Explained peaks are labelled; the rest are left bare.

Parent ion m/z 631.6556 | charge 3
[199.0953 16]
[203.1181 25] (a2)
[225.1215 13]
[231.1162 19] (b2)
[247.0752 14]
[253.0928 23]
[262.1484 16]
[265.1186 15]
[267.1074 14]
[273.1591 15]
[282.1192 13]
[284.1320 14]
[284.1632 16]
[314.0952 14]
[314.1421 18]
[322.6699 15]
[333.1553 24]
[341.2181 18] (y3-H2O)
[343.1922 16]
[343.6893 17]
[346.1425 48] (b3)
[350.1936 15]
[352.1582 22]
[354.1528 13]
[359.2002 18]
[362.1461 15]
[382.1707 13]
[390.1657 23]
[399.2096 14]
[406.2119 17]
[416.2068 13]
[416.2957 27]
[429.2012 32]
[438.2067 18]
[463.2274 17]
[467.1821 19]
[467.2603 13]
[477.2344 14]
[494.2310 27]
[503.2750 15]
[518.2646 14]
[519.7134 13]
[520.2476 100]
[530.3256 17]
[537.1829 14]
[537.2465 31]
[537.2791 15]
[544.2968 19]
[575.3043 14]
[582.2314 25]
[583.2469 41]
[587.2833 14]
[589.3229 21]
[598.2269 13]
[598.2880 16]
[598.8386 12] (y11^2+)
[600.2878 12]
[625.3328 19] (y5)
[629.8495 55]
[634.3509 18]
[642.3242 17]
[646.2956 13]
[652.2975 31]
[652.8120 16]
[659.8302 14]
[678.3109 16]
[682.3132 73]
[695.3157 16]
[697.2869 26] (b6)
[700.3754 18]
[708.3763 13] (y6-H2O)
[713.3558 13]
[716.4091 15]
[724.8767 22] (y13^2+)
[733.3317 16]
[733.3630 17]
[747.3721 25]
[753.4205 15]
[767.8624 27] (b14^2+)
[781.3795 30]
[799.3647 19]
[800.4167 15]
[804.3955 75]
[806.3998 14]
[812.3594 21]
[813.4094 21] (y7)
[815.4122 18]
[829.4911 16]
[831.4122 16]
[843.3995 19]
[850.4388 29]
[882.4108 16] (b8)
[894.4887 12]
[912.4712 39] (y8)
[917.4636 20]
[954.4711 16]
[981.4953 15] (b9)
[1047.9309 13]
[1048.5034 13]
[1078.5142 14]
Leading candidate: VMDVHDGKVVSTHEQVL
Conf.: probable
Elemental formula: C81H133N23O27S | Share of listed intensity explained: 16% | Cleavages seen: 9 of 16 | Protein: Keratin, type I cytoskeletal 14 (KRT14, P02533) | Residues: 452-468 | Taxon: Homo sapiens | Termini: one end was not made by the enzyme | Order taken from the database: V1-M2, H5-D6, G7-K8, S11-T12, H13-E14, Q15-L17

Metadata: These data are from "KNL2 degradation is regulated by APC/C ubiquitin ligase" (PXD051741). The sample derives from Arabidopsis thaliana. Experimental condition: extract: IgG bead affinity purification, in-gel tryptic digest. The protease here was trypsin. Mass spectrometer: maXis.